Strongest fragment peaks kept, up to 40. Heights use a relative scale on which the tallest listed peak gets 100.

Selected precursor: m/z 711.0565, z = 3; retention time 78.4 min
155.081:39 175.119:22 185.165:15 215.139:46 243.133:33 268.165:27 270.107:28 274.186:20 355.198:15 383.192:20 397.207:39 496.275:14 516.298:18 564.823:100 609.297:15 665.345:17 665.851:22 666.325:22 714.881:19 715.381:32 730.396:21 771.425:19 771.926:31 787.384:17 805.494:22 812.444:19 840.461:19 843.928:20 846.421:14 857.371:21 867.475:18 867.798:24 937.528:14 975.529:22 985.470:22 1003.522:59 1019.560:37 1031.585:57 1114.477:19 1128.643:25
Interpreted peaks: 175.12 -> y1 | 274.19 -> y2 | 516.30 -> y9²⁺ | 564.82 -> y10²⁺ | 805.49 -> y7 | 840.46 -> b7 | 937.53 -> y16²⁺ | 975.53 -> a8 | 1003.52 -> b8 | 1031.59 -> y9 | 1128.64 -> y10
Best hit: EQAERLLYPPETGLFLVR (0.90)
Theoretical neutral mass: 2130.1473 Da; Precursor mass error: +0.2 ppm; Bond coverage: 7 of 17; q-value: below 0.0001; Source protein: Tyrosine-protein kinase CSK (CSK, P41240); Position in protein: 90-107; Measured neutral mass: 2130.148 Da; Order taken from the database: E1-Q2, A3-L7, P10-E11, T12-L16

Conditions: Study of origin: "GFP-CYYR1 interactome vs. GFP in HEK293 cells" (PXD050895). The sample material stems from Homo sapiens. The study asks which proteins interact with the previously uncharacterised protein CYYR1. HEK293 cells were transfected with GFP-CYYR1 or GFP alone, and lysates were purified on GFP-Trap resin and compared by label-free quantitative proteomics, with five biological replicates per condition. The sample: strain: HEK293; material: cell lysate; extract: GFP-Trap affinity pull-down. The proteins underwent trypsin digestion. Acquisition details: instrument Q Exactive HF-X, fragmentation HCD.